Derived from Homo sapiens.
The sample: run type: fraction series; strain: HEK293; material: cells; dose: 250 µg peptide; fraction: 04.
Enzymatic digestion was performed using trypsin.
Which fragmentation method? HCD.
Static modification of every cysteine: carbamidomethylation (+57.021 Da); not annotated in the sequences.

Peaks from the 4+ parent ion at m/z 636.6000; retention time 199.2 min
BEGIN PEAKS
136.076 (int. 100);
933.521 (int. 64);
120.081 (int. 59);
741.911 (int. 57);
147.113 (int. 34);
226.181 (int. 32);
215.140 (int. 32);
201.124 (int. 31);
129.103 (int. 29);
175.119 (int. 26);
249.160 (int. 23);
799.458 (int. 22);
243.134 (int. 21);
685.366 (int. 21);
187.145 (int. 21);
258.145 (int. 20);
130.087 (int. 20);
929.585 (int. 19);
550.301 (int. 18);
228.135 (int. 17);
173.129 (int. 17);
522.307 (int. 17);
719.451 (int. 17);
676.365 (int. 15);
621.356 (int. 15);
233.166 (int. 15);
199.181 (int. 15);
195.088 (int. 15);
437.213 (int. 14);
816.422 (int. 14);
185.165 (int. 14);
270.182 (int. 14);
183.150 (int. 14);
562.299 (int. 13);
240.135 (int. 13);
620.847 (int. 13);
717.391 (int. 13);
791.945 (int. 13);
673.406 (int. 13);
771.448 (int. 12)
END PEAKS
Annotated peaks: 129.103 a2; 130.087 y1-NH3; 136.076 imm. Y; 147.113 y1; 173.129 internal LS-CO; 187.145 internal LT-CO; 195.088 internal GH; 201.124 internal LS; 215.140 internal LT; 228.135 internal VQ; 243.134 internal LE; 258.145 y2-NH3; 270.182 b3; 437.213 internal ELGH; 620.847 y10^2+; 673.406 y5; 676.365 y11-H2O^2+; 685.366 y11^2+; 741.911 y12^2+; 799.458 b8; 933.521 y7
Potential peptides:
1) VGILTLSDYVLELGHPYLWVQK (highly likely, 90%)
Modified residues: none | Molecular formula: C122H187N27O32 | Monoisotopic mass: 2542.3835 Da | Precursor error: -5.0 ppm | Explained intensity: 62% | Bond coverage: 8 of 21 | Source protein: THO complex subunit 5 (THOC5, Q13769) | Protein positions: 425-446 | Protein's organism: Homo sapiens | Order not fixed by the main ion series: V1-I3, L4-D8, Y9-V10, L13-H15, P16-Y17, L18-Q21